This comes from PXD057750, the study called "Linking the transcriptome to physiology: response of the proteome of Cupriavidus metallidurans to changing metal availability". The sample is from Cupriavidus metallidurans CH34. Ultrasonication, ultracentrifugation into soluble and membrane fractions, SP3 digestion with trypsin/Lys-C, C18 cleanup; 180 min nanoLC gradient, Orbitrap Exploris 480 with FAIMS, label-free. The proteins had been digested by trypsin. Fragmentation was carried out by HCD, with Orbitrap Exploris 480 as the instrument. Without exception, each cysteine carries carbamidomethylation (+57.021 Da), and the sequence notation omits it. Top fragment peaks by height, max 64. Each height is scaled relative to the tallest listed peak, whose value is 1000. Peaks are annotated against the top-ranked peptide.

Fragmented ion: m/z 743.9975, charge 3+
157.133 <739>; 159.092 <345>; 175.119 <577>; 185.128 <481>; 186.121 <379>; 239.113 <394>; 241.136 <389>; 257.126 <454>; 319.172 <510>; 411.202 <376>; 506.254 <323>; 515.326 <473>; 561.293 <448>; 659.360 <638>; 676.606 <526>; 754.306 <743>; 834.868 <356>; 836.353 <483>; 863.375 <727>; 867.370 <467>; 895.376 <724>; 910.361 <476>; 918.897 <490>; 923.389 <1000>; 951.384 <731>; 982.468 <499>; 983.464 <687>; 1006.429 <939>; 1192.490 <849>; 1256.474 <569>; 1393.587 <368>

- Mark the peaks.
  175.119  y1 +R
319.172  y3 +GS
561.293  y5 +EI
836.353  y7 +CD
923.389  y8 +S
754.306  y12 2+
895.376  y15 2+ +GPQ
185.128  b2 +IA
1006.429  y9-CH4SO
863.375  y15-CH4SO 2+
157.133  a2
159.092  immonium W

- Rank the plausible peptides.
  IAQQGPQNHWM[+15.9949]SCDEIGSR
Certainty: confident, 99%

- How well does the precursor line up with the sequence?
  The calculated value is m/z 743.9970, and the resulting error is +0.7 ppm.

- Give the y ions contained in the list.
  y1, y3, y5, y7, y8, y12 and y15.

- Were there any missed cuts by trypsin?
  Count: 0.